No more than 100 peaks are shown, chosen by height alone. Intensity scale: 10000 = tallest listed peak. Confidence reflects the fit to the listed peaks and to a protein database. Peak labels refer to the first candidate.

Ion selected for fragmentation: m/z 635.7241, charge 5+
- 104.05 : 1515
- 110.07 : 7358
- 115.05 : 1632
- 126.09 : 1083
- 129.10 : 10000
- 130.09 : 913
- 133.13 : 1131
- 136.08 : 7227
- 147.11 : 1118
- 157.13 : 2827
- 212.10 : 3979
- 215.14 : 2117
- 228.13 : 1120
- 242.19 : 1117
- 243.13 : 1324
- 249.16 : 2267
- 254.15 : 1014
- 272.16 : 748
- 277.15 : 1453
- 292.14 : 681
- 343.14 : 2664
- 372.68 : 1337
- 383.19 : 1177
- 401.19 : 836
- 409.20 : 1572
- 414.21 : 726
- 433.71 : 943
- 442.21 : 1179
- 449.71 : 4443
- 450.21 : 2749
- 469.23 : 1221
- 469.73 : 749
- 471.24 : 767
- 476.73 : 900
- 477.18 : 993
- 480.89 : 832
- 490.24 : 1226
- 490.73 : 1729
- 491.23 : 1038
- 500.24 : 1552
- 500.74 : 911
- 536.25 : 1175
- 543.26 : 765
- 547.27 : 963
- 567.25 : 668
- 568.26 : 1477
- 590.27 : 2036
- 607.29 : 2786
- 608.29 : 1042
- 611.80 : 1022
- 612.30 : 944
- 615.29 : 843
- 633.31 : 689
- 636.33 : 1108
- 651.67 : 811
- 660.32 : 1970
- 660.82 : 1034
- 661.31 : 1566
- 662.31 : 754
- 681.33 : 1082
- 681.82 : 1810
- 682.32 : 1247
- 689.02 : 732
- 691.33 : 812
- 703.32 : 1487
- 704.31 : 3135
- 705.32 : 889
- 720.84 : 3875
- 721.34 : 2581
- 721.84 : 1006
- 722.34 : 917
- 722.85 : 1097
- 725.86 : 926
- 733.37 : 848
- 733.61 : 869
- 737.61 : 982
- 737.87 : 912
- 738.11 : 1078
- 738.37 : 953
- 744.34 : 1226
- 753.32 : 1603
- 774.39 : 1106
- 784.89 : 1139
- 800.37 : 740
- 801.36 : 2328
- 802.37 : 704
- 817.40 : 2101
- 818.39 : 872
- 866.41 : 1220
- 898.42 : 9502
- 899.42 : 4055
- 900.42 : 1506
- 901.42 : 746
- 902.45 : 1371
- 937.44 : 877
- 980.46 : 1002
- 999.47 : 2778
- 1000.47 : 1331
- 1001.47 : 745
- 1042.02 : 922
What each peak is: imm(M) (104.05); imm(H) (110.07); b1 (115.05); y1-H2O (129.10); y1-NH3 (130.09); imm(Y) (136.08); y1 (147.11); internal-PN (212.10); internal-TL (215.14); b2 (228.13); internal-LK (242.19); internal-LE (243.13); internal-IY-CO (249.16); internal-GTL-H2O (254.15); internal-GTL (272.16); internal-IY (277.15); internal-PGH (292.14); internal-PNM (343.14); y6++ (372.68); y7++ (401.19); b7++ (409.20); internal-HIY (414.21); internal-PNMV (442.21); y8++ (449.71); y8++ isotope (450.21); internal-KPNM (471.24); internal-SDHH (477.18); y13+++ (480.89); b8++ (490.73); b8++ isotope (491.23); y9++ (500.24); y9++ isotope (500.74); y4 (536.25); internal-PNMVT (543.26); b9++ (547.27); b5 (567.25); y5-NH3 (590.27); y5 (607.29); y5 isotope (608.29); b10++ (611.80); b10++ isotope (612.30); y11++ (615.29); y18+++ (651.67); b12-H2O++ (681.82); b12-H2O++ isotope (682.32); b6 (704.31); b6 isotope (705.32); y13++ (720.84); y13++ isotope (721.34); y13++ 2nd isotope (721.84); y13++ 3rd isotope (722.34); b13-H2O++ (738.37); y6 (744.34); y14++ (784.89); y7 (801.36); y7 isotope (802.37); b7 (817.40); b7 isotope (818.39); y8 (898.42); y8 isotope (899.42); y8 2nd isotope (900.42); y8 3rd isotope (901.42); b8 (980.46); y9 (999.47); y9 isotope (1000.47); y9 2nd isotope (1001.47)
Best hit: (carb)-ALSDHHIYLEGTLLKPNMVTPGHAC(cam)TQK - 0.99
Modified residues: carbamylation on the N-terminus and carbamidomethylation on C25
Precursor mass error: +2.9 ppm
Protein's organism: Homo sapiens

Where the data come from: Organism(s): Homo sapiens. Recorded for this sample: material: cultured cells; method: SILAC triplex (light, medium, heavy), Q Exactive HCD DDA; mixed cell types: embryonic stem cells, embryonic stem cell-derived MSC, bone marrow-derived MSC; extract: cytosolic protein fraction; fraction: 9. Enzymatic digestion was performed using trypsin. Peptides were fragmented with HCD.